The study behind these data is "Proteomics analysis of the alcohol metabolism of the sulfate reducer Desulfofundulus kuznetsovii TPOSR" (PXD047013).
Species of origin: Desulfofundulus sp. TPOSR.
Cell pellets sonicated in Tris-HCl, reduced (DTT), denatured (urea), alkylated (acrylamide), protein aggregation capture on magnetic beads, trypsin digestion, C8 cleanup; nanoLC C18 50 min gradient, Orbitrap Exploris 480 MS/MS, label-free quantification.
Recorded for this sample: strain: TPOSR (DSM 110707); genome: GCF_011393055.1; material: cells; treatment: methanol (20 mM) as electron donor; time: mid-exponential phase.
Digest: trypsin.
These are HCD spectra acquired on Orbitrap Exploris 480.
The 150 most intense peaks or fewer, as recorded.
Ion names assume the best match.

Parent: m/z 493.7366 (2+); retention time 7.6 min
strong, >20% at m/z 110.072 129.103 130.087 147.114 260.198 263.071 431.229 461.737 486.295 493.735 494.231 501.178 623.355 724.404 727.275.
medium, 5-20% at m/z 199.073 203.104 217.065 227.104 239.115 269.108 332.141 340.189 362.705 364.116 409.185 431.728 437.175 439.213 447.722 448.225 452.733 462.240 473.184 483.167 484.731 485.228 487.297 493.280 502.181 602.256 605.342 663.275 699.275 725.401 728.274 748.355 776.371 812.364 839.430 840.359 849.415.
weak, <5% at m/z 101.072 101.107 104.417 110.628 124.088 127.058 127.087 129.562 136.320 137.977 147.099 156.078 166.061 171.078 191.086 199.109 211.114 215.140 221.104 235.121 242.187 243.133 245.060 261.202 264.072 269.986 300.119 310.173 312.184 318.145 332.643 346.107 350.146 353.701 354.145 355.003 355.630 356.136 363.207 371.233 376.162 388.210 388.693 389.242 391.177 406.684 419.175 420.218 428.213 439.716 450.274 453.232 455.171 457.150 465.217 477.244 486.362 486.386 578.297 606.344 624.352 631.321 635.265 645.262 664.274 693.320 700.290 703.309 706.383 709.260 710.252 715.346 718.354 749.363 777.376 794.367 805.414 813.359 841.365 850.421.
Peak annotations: 147.114 [y1 +K], 260.198 [y2 +I], 389.242 [y3 +E], 486.295 [y4 +P], 623.355 [y5 +H], 312.184 [y5++], 724.404 [y6 +T], 362.705 [y6++], 839.430 [y7 +D], 420.218 [y7++], 263.071 [b2 +M(ox)D], 364.116 [b3 +T], 501.178 [b4 +H], 727.275 [b6 +PE], 840.359 [b7 +I], 129.103 [y1-H2O], 130.087 [y1-NH3], 242.187 [y2-H2O], 371.233 [y3-H2O], 605.342 [y5-H2O], 353.701 [y6-H2O++], 199.073 [b2-CH4SO], 245.060 [b2-H2O], 300.119 [b3-CH4SO], 346.107 [b3-H2O], 483.167 [b4-H2O], 663.275 [b6-CH4SO], 709.260 [b6-H2O], 473.184 [a4], 699.275 [a6], 812.364 [a7], 461.737 [parent-CH4SO++], 484.731 [parent-H2O++], 493.735 [parent++], 199.109 [PE-CO internal], 215.140 [EI-CO internal], 221.104 [TH-H2O internal], 227.104 [PE internal], 235.121 [HP internal], 239.115 [TH internal], 243.133 [EI internal], 340.189 [PEI internal], 354.145 [DTH internal], 101.107 [immonium K], 110.072 [immonium H], 261.202 [y2 isotope], 264.072 [b2 isotope], 363.207 [y6++ isotope], 462.240 [parent-CH4SO++ isotope], 485.228 [parent-H2O++ isotope], 487.297 [y4 isotope], 502.181 [b4 isotope], 606.344 [y5-H2O isotope], 664.274 [b6-CH4SO isotope], 728.274 [b6 isotope], 841.365 [b7 isotope]
Suggested sequence: M(ox)DTHPEIK
Est. probability: 99%
Runners-up: none in contention
Modifications: oxidation on M1 | Molecular formula: C41H67N11O15S | Calculated mass: 985.4539 Da | Bonds covered: 7 of 7 | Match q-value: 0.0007 | Neutral mass: 985.459 Da